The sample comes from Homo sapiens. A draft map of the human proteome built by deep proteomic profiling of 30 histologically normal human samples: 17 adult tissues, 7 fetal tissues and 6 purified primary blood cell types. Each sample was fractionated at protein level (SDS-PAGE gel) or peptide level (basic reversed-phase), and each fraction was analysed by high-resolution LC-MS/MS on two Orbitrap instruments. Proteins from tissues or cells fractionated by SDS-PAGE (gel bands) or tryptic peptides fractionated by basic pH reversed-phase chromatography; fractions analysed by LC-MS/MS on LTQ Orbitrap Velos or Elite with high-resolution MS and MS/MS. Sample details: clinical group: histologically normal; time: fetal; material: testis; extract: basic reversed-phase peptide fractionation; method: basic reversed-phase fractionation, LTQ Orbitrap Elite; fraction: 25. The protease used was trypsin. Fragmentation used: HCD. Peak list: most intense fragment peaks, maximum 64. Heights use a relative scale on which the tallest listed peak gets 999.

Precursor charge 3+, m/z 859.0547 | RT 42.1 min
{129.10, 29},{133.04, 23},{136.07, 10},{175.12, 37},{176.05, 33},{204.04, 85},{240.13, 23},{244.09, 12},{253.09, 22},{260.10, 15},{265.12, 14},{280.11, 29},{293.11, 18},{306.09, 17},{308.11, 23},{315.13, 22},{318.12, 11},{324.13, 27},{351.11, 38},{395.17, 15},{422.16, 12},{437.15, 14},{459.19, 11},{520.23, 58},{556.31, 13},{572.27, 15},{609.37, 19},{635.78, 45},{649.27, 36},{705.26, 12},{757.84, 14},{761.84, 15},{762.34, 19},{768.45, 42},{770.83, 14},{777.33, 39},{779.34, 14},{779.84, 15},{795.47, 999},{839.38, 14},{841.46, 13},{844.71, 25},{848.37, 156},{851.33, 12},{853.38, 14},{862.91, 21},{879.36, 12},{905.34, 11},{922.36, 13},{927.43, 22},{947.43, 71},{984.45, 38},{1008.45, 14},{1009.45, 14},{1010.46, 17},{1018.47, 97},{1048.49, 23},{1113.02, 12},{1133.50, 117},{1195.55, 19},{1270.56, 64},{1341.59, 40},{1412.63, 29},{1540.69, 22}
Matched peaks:
y1	175.12
y4	520.23
y5	649.27
y6	777.33
y7	848.37
y8	947.43
y9	1018.47
y10	1133.50
y11	1270.56
y11^2+	635.78
y12	1341.59
y13	1412.63
y14	1540.69
y16^2+	862.91
y17^2+	927.43
y18^2+	984.45
y19^2+	1048.49
y20^2+	1113.02
b1	204.04
b2	351.11
b6	851.33
b13^2+	779.34
y2-NH3	318.12
y14-H2O^2+	761.84
y14-NH3^2+	762.34
b5-NH3	705.26
b7-NH3	905.34
b13-NH3^2+	770.83
a1	176.05
precursor-NH3^3+	853.38
int NE	244.09
int HD	253.09
int NEA	315.13
int AHD	324.13
int AAHD	395.17
imm. C(cam)	133.04
b13^2+ isotope	779.84
Possible identities:
* (+43.01)-C(+57.02)FEKNEAIQAAHDAVAQEGQC(+57.02)R | 99%
Monoisotopic mass: 2574.1340 Da
Intensity explained: 48%
Bonds covered: 18 of 21
From protein: Ubiquitin carboxyl-terminal hydrolase isozyme L1 (UCHL1, P09936)
Residues: 132-153
Taxon: Homo sapiens
Observed mass: 2574.142 Da